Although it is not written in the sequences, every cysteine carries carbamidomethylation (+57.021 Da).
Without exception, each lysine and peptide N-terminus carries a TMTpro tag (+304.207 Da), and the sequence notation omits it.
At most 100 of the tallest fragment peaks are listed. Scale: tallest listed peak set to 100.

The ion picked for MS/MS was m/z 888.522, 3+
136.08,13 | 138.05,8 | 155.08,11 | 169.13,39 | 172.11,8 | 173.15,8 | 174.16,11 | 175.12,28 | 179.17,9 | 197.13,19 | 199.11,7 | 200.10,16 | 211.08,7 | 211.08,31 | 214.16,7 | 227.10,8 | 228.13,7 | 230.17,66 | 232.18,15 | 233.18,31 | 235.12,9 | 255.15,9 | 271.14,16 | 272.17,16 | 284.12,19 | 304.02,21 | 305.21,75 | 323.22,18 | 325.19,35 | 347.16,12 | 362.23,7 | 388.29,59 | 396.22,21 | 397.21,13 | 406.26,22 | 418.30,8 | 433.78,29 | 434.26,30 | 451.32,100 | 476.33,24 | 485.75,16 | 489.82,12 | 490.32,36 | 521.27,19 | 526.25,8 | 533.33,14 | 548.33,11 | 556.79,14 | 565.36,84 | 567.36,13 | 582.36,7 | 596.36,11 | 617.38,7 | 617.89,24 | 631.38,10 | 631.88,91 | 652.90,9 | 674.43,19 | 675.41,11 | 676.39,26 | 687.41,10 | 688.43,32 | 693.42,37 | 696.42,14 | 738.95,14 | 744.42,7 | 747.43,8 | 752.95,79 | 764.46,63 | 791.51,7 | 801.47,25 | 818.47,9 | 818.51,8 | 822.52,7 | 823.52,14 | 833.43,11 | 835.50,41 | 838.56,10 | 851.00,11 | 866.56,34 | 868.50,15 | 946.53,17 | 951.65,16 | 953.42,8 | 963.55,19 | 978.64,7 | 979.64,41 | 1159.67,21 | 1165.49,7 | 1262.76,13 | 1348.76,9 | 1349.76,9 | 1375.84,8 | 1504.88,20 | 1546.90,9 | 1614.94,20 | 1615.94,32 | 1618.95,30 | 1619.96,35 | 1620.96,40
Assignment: EKLPGELEPVQAAQNK
Posterior probability: 0.99
Molecular formula: C100[13C]21H202N24[15N]6O35
Share of listed intensity explained: 59%
Bonds covered: 14 of 15
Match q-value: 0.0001
Taxon: Rattus norvegicus
Peak labels: 451.32: y1 | 565.36: y2 | 693.42: y3 | 764.46: y4 | 835.50: y5 | 963.55: y6 | 1159.67: y8 | 434.26: b1 | 866.56: b2 | 433.78: b2 2+ | 979.64: b3 | 490.32: b3 2+ | 567.36: b5 2+ | 1262.76: b6 | 631.88: b6 2+ | 1375.84: b7 | 688.43: b7 2+ | 1504.88: b8 | 752.95: b8 2+ | 801.47: b9 2+ | 851.00: b10 2+ | 548.33: y2-NH3 | 675.41: y3-H2O | 676.39: y3-NH3 | 747.43: y4-NH3 | 818.47: y5-NH3 | 946.53: y6-NH3 | 406.26: a1 | 838.56: a2 | 951.65: a3 | 155.08: int(PG) | 169.13: int(PV-CO) | 172.11: int(QA-CO) | 197.13: int(PV) | 199.11: int(EP-CO) | 200.10: int(QA) | 227.10: int(EP) | 228.13: int(VQ) | 271.14: int(QAA) | 284.12: int(PGE) | 325.19: int(PVQ) | 396.22: int(PVQA) | 397.21: int(LPGE) | 526.25: int(PGELE) | 305.21: whole tag

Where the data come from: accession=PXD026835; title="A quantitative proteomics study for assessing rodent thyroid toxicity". The sample was prepared from Rattus norvegicus. Conditions of this sample: strain: Wistar (RjHan:WI), male; material: liver; fraction: 2. The protease here was trypsin. Instrument = Q Exactive HF; fragmentation = HCD.